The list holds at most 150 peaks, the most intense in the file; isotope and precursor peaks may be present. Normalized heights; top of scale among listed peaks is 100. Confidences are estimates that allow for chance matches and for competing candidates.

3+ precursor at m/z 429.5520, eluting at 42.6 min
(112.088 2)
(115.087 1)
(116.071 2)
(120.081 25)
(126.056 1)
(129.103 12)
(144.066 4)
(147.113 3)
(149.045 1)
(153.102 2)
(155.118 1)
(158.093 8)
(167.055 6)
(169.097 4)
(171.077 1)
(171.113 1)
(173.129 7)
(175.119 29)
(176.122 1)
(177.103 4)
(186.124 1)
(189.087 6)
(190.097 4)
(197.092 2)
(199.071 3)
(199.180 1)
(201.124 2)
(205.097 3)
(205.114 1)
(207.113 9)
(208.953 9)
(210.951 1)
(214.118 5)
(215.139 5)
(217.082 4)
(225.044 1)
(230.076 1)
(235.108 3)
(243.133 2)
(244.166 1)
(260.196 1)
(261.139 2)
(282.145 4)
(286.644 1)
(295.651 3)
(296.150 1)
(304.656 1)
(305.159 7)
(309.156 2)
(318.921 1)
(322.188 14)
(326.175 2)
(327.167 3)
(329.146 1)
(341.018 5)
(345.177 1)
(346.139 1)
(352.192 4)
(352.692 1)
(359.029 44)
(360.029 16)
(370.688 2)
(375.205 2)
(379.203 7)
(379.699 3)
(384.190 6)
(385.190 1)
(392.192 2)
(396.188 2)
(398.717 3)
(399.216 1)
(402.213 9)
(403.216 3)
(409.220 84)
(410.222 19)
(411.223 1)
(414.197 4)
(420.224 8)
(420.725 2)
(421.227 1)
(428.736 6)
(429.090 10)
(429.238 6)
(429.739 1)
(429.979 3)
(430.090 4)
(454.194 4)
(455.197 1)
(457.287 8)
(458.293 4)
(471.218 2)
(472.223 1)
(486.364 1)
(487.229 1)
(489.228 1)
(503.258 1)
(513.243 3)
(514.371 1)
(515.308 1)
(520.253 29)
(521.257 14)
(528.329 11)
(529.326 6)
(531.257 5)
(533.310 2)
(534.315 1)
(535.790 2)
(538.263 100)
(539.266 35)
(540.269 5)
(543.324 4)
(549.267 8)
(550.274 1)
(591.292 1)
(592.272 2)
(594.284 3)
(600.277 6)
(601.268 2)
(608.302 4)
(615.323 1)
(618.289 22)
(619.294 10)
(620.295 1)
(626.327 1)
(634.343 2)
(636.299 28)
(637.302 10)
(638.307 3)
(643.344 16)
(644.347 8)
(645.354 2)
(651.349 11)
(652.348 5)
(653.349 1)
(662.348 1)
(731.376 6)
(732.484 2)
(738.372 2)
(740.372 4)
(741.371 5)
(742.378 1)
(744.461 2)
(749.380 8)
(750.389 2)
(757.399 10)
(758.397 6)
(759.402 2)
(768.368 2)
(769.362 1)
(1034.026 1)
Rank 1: DTKGFSLESFR
ID confidence: 99%
Close rivals: n/a
Modified residues: none
Monoisotopic mass: 1285.6303 Da
Mass error: +3.0 ppm
Share of listed intensity explained: 62%
Bonds covered: 8 of 10
Species: Homo sapiens
Measured neutral mass: 1285.634 Da
Order not shown by the fragments: D1-T2, G4-F5
Peak labels: 538.26 is y4+, 409.22 is y3+, 539.27 is y4+ isotope, 175.12 is y1+, 520.25 is y4-H2O+, 636.30 is b6+, 120.08 is imm(F), 618.29 is b6-H2O+, 410.22 is y3+ isotope, 322.19 is y2+, 521.26 is y4-H2O+ isotope, 651.35 is y5+, 637.30 is b6+ isotope, 619.29 is b6-H2O+ isotope, 207.11 is FS-CO internal, 549.27 is b5+, 749.38 is b7+, 420.22 is KGFS internal, 158.09 is y1-NH3+, 173.13 is SL-CO internal, 305.16 is y2-NH3+, 189.09 is a2+, 384.19 is b4-H2O+, 731.38 is b7-H2O+, 531.26 is b5-H2O+, 652.35 is y5+ isotope, 540.27 is y4+ 2nd isotope, 215.14 is LE-CO internal, 217.08 is b2+, 608.30 is a6+, 177.10 is GF-CO internal, 235.11 is FS internal, 205.10 is GF internal, 327.17 is b3-H2O+, 199.07 is b2-H2O+, 638.31 is b6+ 2nd isotope, 326.18 is y5++, 535.79 is y9++, 243.13 is LE internal, 201.12 is SL internal, 392.19 is y3-NH3+, 112.09 is imm(R-NH3), 738.37 is y6+, 750.39 is b7+ isotope, 205.11 is y3++, 345.18 is b3+, 550.27 is b5+ isotope, 385.19 is b4-H2O+ isotope, 186.12 is KG internal, 620.30 is b6-H2O+ 2nd isotope, 653.35 is y5+ 2nd isotope, 421.23 is KGFS internal isotope, 176.12 is y1+ isotope, 411.22 is y3+ 2nd isotope

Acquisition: Sample organism: Homo sapiens. Proteins were cut into peptides with trypsin. Fragmentation | HCD.